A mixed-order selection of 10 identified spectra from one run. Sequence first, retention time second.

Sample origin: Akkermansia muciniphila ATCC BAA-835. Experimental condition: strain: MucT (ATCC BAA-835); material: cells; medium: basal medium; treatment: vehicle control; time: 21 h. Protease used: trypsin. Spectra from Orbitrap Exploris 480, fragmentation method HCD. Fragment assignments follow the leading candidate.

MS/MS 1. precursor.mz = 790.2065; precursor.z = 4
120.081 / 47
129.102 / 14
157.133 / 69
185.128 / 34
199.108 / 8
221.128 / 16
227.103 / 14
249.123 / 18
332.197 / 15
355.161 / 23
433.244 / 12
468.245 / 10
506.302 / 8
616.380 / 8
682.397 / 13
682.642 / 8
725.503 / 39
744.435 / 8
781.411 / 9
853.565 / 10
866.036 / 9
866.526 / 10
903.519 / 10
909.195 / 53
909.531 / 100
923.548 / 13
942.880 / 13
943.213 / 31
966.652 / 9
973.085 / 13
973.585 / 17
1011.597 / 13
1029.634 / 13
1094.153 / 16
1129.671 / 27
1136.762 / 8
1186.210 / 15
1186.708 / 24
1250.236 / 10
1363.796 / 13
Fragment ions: y6 725.503, y7 +Q 853.565, y8 +I 966.652, y10 +GI 1136.762, y15++ 866.036, y16++ +D 923.548, y17++ +V 973.085, y18++ +L 1029.634, y19++ +E 1094.153, y20++ +A 1129.671, y21++ +L 1186.210, y22++ +Q 1250.236, y24+++ +PE 909.195, y25+++ +T 942.880, b2 +AI 185.128, b3 +F 332.197, b4 +T 433.244, y1-H2O 129.102, a2 157.133, int(TP) 199.108, int(FT-CO) 221.128, int(PE) 227.103, int(FT) 249.123, int(PEQ) 355.161, int(PEQL) 468.245, Imm-F 120.081, y24+++ isotope 909.531, y25+++ isotope 943.213, y17++ isotope 973.585, y21++ isotope 1186.708
Possible sequences:
1. AIFTPEQLAELVDSIKEHGIIQPLIVRK (firm, 99%)
RT (min): 51.5

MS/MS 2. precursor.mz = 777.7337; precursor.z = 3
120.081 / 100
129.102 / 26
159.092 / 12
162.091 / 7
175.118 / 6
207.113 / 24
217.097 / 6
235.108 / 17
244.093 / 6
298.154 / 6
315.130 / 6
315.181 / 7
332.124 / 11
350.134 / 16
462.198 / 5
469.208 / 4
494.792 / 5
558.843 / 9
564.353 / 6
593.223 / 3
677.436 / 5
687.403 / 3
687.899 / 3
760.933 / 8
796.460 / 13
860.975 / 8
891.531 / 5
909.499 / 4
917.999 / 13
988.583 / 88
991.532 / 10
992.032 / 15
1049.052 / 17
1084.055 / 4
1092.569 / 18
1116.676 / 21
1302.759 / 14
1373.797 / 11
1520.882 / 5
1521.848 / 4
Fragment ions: y1 +R 175.118, y4 +YLL 564.353, y5 +I 677.436, y7 +DV 891.531, y8 +P 988.583, y8++ 494.792, y9 +K 1116.676, y9++ 558.843, y10 +W 1302.759, y11 +A 1373.797, y11++ 687.403, y12 +F 1520.882, y12++ 760.933, y13++ +A 796.460, y14++ +E 860.975, y15++ +N 917.999, y16++ +F 991.532, y17++ +D 1049.052, y18++ +S 1092.569, b2 +FS 235.108, b3 +D 350.134, y18-NH3++ 1084.055, b2-H2O 217.097, b3-H2O 332.124, a2 207.113, int(NE) 244.093, int(NEA) 315.130, int(WK) 315.181, int(FNEA) 462.198, Imm-F 120.081, Imm-W 159.092, y11++ isotope 687.899, y16++ isotope 992.032
Possible sequences:
1. FSDFNEAFAWKPDVIYLLR (firm, 99%)
RT (min): 49.2

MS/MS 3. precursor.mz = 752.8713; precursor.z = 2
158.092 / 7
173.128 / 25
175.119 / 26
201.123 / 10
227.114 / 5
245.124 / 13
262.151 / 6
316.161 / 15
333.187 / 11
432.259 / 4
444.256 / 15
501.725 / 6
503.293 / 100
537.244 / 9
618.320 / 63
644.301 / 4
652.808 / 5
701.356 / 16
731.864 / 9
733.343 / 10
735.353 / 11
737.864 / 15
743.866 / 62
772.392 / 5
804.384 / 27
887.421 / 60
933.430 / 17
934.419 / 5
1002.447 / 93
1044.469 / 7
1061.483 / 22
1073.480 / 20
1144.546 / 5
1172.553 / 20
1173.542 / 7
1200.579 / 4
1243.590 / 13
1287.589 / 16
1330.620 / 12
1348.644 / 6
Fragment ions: y1 +R 175.119, y2 +S 262.151, y3 +A 333.187, y4 +V 432.259, y5 +A 503.293, y6 +D 618.320, y7 +D 733.343, y8 +A 804.384, y9 +E 933.430, y10 +Q 1061.483, y12++ +SR 652.808, b2 +SI 201.123, b4 +SR 444.256, b6 +QE 701.356, b7 +A 772.392, b8 +D 887.421, b9 +D 1002.447, b9++ 501.725, b10 +A 1073.480, b10++ 537.244, b11 +V 1172.553, b12 +A 1243.590, b13 +S 1330.620, y1-NH3 158.092, y2-NH3 245.124, y3-NH3 316.161, y12-NH3 1287.589, y12-NH3++ 644.301, a2 173.128, parent-H2O++ 743.866
Possible sequences:
1. SISRQEADDAVASR (firm, 99%)
RT (min): 11.5

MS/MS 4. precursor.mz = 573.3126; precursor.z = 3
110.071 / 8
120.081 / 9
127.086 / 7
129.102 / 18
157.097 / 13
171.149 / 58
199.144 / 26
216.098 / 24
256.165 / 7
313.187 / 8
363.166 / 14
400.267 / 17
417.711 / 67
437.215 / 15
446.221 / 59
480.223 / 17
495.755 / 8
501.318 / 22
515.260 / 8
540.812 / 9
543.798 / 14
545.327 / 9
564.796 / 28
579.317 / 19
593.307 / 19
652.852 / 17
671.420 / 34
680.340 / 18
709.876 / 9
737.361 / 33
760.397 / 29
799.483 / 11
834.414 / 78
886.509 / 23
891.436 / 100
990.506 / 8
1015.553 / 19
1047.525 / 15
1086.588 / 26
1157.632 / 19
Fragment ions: y3 +PRK 400.267, y4 +T 501.318, y6 +GI 671.420, y7 +Q 799.483, y8 +S 886.509, y9 +E 1015.553, y10 +A 1086.588, y10++ 543.798, y11 +A 1157.632, y11++ 579.317, y12++ +F 652.852, y13++ +N 709.876, y14++ +T 760.397, b2 +VV 199.144, y1-H2O 129.102, a2 171.149, int(TNF) 363.166, Imm-F 120.081
Possible sequences:
1. VVTNFAAESQGITPRK (firm, 99%)
Further peaks fit a co-eluting peptide: VGVGPGSICTTR (2+), giving b2 157.097, b3 256.165, b4 313.187, y4 480.223, y5 593.307, y6 680.340, y7 737.361, y8 834.414, y9 891.436, y10 990.506, y11 1047.525
RT (min): 20.0

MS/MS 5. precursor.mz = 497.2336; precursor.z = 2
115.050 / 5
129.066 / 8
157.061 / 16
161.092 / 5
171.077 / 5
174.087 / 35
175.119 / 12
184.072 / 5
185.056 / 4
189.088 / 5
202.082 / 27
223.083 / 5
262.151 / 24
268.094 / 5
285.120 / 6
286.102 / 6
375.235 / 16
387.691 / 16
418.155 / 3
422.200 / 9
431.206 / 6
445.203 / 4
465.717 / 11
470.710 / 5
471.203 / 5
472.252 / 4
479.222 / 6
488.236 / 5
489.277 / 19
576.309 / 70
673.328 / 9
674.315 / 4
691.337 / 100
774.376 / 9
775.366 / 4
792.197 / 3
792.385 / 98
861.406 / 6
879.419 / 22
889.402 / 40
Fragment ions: y1 +R 175.119, y2 +S 262.151, y3 +I 375.235, y4 +N 489.277, y5 +S 576.309, y6 +D 691.337, y7 +T 792.385, y8 +S 879.419, b2 +NS 202.082, b4 +TD 418.155, y4-NH3 472.252, y6-H2O 673.328, y6-NH3 674.315, y7-H2O 774.376, y7-H2O++ 387.691, y8-H2O 861.406, y8-H2O++ 431.206, b2-H2O 184.072, b2-NH3 185.056, b3-H2O 285.120, b3-NH3 286.102, a2 174.087, int(ST-CO) 161.092, int(ST-H2O) 171.077, int(ST) 189.088
Possible sequences:
1. NSTDSNISR (firm, 99%)
RT (min): 7.5

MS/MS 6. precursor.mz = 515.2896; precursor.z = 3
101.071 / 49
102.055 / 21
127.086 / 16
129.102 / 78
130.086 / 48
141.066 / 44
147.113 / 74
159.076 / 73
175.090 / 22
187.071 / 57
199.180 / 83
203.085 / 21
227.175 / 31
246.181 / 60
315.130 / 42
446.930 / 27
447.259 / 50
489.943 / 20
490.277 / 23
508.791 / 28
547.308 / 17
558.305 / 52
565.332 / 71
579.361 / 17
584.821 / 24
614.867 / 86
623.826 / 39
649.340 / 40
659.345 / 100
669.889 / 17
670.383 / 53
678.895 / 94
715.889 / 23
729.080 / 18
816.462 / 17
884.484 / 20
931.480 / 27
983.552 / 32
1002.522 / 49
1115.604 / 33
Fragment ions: y1 +K 147.113, y7 816.462, y8 +D 931.480, y9 +A 1002.522, y10 +L 1115.604, y10++ 558.305, y11++ +M 623.826, y12++ +A 659.345, y13++ +L 715.889, b2 +LL 227.175, y1-H2O 129.102, y1-NH3 130.086, a2 199.180, Imm-E 102.055
Possible sequences:
1. LLAMLADDRLGVEK (firm, 98%)
RT (min): 30.1

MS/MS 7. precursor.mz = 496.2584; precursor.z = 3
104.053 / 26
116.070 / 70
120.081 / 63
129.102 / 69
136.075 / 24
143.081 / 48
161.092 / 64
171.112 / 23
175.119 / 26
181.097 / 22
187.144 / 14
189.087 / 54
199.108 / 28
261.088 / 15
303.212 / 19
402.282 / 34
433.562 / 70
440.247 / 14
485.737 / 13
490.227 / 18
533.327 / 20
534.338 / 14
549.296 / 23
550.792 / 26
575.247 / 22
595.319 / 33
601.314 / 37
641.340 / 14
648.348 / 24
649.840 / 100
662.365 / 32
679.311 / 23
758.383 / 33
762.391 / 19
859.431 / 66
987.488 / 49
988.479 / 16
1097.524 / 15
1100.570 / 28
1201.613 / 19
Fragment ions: y4 595.319, y5 +Y 758.383, y6 +T 859.431, y7 +Q 987.488, y8 +L 1100.570, y8++ 550.792, y9 +T 1201.613, y9++ 601.314, y10++ +P 649.840, y10+++ 433.562, b2 +ST 189.087, y1-H2O 129.102, y7-NH3++ 485.737, a2 161.092, int(TP-CO) 171.112, int(TP-H2O) 181.097, int(TP) 199.108, int(PTLQ) 440.247, Imm-Y 136.075
Possible sequences:
1. STPTLQTYYREK (firm, 99%)
Further peaks fit a co-eluting peptide: KMEADFNDMVKR (3+), giving y1 175.119, y2 303.212, y3 402.282, b5 575.247, y5 648.348, y6 762.391
RT (min): 18.9

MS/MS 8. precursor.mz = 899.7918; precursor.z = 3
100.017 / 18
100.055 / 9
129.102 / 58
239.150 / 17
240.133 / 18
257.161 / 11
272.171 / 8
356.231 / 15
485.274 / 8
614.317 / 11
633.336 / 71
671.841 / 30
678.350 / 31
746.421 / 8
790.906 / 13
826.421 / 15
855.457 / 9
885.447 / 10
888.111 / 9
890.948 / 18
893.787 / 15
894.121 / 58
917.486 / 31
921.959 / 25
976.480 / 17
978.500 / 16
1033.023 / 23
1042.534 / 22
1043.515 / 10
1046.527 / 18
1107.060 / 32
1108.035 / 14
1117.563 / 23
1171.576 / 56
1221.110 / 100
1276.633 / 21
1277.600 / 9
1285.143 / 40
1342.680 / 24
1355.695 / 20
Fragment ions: y2 +PR 272.171, y5 +PYT 633.336, y6 +I 746.421, y8 +GN 917.486, y9 +E 1046.527, y10 +A 1117.563, y12 +PQ 1342.680, y12++ 671.841, y17++ 921.959, y18++ +I 978.500, y19++ +Q 1042.534, y20++ +E 1107.060, y21++ +E 1171.576, y22++ +V 1221.110, y23++ +Q 1285.143, b2 +KQ 257.161, b3 +V 356.231, b4 +E 485.274, b5 +E 614.317, b7 +QI 855.457, b12 1355.695, b12++ 678.350, b14++ +PQ 790.906, b15++ +A 826.421, b16++ +E 890.948, b18++ +GN 976.480, b19++ +I 1033.023, y23-NH3++ 1276.633, b2-H2O 239.150, b2-NH3 240.133, parent-H2O+++ 893.787, parent-NH3+++ 894.121
Possible sequences:
1. KQVEEQIGRGTEPQAEGNIPYTPR (firm, 99%)
RT (min): 19.2

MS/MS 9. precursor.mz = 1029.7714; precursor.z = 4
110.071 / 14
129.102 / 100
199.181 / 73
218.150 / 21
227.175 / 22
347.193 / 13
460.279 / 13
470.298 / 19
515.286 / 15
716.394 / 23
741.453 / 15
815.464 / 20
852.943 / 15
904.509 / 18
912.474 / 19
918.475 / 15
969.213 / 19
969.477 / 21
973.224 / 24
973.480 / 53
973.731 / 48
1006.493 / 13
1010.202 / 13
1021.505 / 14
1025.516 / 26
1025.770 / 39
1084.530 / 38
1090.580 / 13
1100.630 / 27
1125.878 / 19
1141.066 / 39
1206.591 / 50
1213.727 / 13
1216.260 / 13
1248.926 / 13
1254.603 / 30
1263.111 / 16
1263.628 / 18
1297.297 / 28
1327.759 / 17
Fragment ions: y2 +AK 218.150, y3 +E 347.193, y4 +L 460.279, y6 +QQ 716.394, y7 +V 815.464, y10 +ATL 1100.630, y11 +L 1213.727, y12 +N 1327.759, y16++ 912.474, y19++ +DND 1084.530, y20++ +I 1141.066, y21++ +M 1206.591, y22++ +L 1263.111, y29+++ 1125.878, y32+++ +GTI 1216.260, y33+++ +D 1254.603, y34+++ +K 1297.297, y34++++ 973.224, b2 +II 227.175, b4 +KD 470.298, b7 +GTI 741.453, b8 +Y 904.509, b9 +W 1090.580, b15++ 852.943, b16++ +M 918.475, y1-H2O 129.102, a2 199.181, parent-NH3++++ 1025.516, Imm-H 110.071, y34++++ isotope 973.480, y34++++ 2nd isotope 973.731, parent-NH3++++ isotope 1025.770
Possible sequences:
1. IIKDGTIYWGKDNSLMIDNDMNNHNLATLVQQLEAK (firm, 99%)
RT (min): 43.0

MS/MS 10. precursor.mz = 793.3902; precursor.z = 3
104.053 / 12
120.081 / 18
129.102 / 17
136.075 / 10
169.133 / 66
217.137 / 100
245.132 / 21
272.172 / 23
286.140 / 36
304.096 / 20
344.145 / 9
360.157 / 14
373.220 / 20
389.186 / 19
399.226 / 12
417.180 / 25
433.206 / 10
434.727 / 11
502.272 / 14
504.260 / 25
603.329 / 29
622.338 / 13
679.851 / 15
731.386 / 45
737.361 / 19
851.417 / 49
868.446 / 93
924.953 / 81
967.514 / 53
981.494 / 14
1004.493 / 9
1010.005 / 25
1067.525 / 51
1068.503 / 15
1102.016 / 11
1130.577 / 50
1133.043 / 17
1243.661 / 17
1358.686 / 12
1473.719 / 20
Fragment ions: y2 +PR 272.172, y3 +T 373.220, y4 +M 504.260, y5 +V 603.329, y6 +Q 731.386, y7 +H 868.446, y7++ 434.727, y8 +V 967.514, y9 +Y 1130.577, y10 +L 1243.661, y10++ 622.338, y11 +D 1358.686, y11++ 679.851, y12 +D 1473.719, y12++ 737.361, y14++ +DL 851.417, y15++ +F 924.953, y16++ +L 981.494, y17++ +G 1010.005, y18++ +D 1067.525, y19++ +M 1133.043, b2 +IM 245.132, b3 +D 360.157, b4 +G 417.180, a2 217.137, a4 389.186, int(DGL) 286.140, int(MDG) 304.096, int(DLD) 344.145, int(DGLF) 433.206, Imm-M 104.053, Imm-F 120.081, Imm-Y 136.075
Possible sequences:
1. IMDGLFDLDDLYVHQVMTPR (firm, 99%)
RT (min): 47.9